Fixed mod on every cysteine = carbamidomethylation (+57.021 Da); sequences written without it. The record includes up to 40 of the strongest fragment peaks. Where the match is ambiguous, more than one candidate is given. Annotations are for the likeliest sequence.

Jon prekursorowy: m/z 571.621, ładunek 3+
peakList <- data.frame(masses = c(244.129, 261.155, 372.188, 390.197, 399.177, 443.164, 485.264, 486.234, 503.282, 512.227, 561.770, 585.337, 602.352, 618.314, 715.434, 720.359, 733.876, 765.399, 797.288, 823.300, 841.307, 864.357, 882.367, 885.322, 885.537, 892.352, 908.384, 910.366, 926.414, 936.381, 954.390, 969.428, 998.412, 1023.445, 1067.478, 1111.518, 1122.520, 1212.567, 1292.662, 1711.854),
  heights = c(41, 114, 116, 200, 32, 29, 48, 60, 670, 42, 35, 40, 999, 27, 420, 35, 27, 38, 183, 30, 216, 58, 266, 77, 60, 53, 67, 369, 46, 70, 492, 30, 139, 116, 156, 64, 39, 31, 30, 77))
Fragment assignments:
y2 261.155
y3 390.197
y4 503.282
y5 602.352
y6 715.434
y8 885.537
b9 885.322
b10 998.412
y2-NH3 244.129
y3-H2O 372.188
Shortlist:
#1 ANFTGTPDGLIVIENK + an aluminium ion in place of three protons (+23.958 Da) (site open): 40%
#2 none of these: 60%
Measured neutral mass: 1711.841 Da

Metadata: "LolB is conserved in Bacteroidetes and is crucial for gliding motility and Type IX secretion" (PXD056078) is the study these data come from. organism=Flavobacterium johnsoniae. The digesting enzyme was trypsin. What were the spectra measured on? timsTOF Pro.